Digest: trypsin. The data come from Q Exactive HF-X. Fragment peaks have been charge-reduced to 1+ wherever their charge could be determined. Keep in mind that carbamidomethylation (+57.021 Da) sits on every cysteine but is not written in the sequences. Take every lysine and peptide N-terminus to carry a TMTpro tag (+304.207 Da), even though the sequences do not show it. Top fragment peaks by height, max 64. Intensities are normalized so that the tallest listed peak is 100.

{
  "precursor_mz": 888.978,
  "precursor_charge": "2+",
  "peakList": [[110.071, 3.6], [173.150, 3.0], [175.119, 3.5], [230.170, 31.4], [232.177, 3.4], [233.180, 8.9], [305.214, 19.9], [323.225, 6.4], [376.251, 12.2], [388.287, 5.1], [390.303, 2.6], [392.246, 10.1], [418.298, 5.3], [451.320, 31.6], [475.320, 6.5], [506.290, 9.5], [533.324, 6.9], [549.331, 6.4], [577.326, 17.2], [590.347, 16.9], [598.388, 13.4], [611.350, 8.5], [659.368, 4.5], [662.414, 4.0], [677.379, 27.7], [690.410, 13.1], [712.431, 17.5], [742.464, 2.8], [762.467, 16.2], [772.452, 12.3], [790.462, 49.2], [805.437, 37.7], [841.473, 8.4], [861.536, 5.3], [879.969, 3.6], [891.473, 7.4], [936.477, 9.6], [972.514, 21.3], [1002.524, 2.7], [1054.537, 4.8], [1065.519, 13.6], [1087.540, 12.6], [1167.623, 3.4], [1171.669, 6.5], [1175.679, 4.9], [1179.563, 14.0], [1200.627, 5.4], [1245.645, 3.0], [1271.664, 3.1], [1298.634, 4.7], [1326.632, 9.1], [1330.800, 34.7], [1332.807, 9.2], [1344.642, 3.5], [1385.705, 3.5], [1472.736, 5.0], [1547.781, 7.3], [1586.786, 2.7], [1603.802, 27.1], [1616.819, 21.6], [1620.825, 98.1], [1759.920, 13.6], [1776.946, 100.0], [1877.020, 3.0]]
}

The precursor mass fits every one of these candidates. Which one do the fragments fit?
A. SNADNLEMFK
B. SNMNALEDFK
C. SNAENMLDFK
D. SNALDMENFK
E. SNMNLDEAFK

Option D. The b and y ion matches total 10 for A, 8 for B, 10 for C, 18 for D and 8 for E.

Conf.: 0.99
Peak identities: 305.214: intact tag | 392.246: b1 | 451.320: y1 | 506.290: b2 | 549.331: a3 | 577.326: b3 | 598.388: y2 | 662.414: a4 | 690.410: b4 | 712.431: y3 | 805.437: b5 | 841.473: y4 | 879.969: precursor-H2O++ | 936.477: b6 | 972.514: y5 | 1065.519: b7 | 1087.540: y6 | 1179.563: b8 | 1200.627: y7 | 1271.664: y8 | 1298.634: a9 | 1326.632: b9 | 1385.705: y9 | 1776.946: precursor